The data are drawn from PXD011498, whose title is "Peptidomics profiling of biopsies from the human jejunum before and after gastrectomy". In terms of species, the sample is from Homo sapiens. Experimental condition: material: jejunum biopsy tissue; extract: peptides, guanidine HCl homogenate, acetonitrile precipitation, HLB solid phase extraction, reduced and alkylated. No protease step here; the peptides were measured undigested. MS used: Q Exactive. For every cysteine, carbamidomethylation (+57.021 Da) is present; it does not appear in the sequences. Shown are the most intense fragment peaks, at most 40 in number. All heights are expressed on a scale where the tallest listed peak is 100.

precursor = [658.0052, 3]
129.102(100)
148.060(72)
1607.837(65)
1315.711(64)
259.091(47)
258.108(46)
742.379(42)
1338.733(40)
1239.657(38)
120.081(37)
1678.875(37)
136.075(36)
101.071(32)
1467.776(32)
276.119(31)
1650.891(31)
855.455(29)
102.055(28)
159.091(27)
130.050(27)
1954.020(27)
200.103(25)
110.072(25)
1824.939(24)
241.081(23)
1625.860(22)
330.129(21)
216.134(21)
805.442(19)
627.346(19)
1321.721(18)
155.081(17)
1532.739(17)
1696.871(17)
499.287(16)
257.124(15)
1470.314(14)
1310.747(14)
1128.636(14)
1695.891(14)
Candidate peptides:
  [+42.0106]-ASKGLQDLKQQVEGTAQE | 0.99
Modified residues: acetylation on the N-terminus | Chemical formula: C82H138N24O32 | Cleavages seen: 10 of 17 | Observed mass: 1970.994 Da | Order taken from the database: A1-L5, K9-Q11, G14-T15
Interpreted peaks:
  148.06 y1
  1607.84 b15-18
  259.09 y2-17
  258.11 y2-18
  742.38 b7
  1338.73 b12
  1239.66 b11
  1678.88 b16-18
  101.07 immonium Q
  1467.78 b13
  276.12 y2
  855.46 b8
  102.06 immonium E
  130.05 y1-18
  200.10 internal AQ
  1824.94 b17
  1625.86 b15
  330.13 y3-17
  216.13 internal SK
  627.35 b6
  1321.72 b12-17
  1696.87 b16
  499.29 b5
  257.12 internal QQ
  1310.75 a12